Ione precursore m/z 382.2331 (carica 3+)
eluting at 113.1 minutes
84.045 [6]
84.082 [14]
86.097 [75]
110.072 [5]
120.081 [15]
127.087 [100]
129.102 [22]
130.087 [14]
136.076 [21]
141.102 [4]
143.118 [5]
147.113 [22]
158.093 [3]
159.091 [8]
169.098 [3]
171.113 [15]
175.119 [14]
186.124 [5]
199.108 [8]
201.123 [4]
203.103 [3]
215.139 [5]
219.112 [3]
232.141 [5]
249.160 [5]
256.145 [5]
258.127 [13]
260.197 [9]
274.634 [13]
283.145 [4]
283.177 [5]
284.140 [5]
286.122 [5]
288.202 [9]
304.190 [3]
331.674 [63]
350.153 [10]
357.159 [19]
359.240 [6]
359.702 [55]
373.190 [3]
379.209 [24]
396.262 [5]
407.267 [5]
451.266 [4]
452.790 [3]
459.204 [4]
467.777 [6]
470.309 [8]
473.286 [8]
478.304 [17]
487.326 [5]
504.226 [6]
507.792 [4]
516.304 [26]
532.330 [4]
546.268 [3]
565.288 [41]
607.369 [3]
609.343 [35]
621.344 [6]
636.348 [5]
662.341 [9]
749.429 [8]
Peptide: LPK[Carbamidomethyl]IYNALR
Assignment confidence: 0.75
Lower-ranked matches: another sequence or form 0.25
Labelled peaks:
84.045 [6] = unassigned
84.082 [14] = unassigned
86.097 [75] = imm. L/I
110.072 [5] = unassigned
120.081 [15] = unassigned
127.087 [100] = unassigned
129.102 [22] = unassigned
130.087 [14] = unassigned
136.076 [21] = imm. Y
141.102 [4] = unassigned
143.118 [5] = unassigned
147.113 [22] = unassigned
158.093 [3] = y1-NH3+
159.091 [8] = unassigned
169.098 [3] = unassigned
171.113 [15] = unassigned
175.119 [14] = y1+
186.124 [5] = unassigned
199.108 [8] = unassigned
201.123 [4] = unassigned
203.103 [3] = unassigned
215.139 [5] = unassigned
219.112 [3] = unassigned
232.141 [5] = unassigned
249.160 [5] = unassigned
256.145 [5] = unassigned
258.127 [13] = unassigned
260.197 [9] = unassigned
274.634 [13] = unassigned
283.145 [4] = unassigned
283.177 [5] = unassigned
284.140 [5] = unassigned
286.122 [5] = unassigned
288.202 [9] = y2+
304.190 [3] = unassigned
331.674 [63] = unassigned
350.153 [10] = unassigned
357.159 [19] = unassigned
359.240 [6] = y3+
359.702 [55] = unassigned
373.190 [3] = unassigned
379.209 [24] = unassigned
396.262 [5] = b3+
407.267 [5] = unassigned
451.266 [4] = unassigned
452.790 [3] = unassigned
459.204 [4] = unassigned
467.777 [6] = y7++
470.309 [8] = unassigned
473.286 [8] = y4+
478.304 [17] = unassigned
487.326 [5] = unassigned
504.226 [6] = unassigned
507.792 [4] = y8-NH3++
516.304 [26] = y8++
532.330 [4] = unassigned
546.268 [3] = unassigned
565.288 [41] = unassigned
607.369 [3] = unassigned
609.343 [35] = unassigned
621.344 [6] = unassigned
636.348 [5] = y5+
662.341 [9] = unassigned
749.429 [8] = y6+

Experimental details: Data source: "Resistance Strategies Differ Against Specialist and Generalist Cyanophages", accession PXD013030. Recorded for this sample: organism: Synechococcus; treatment: cyanophage infection. Protein cleavage by trypsin. Instrument: Q Exactive; fragmentation: HCD.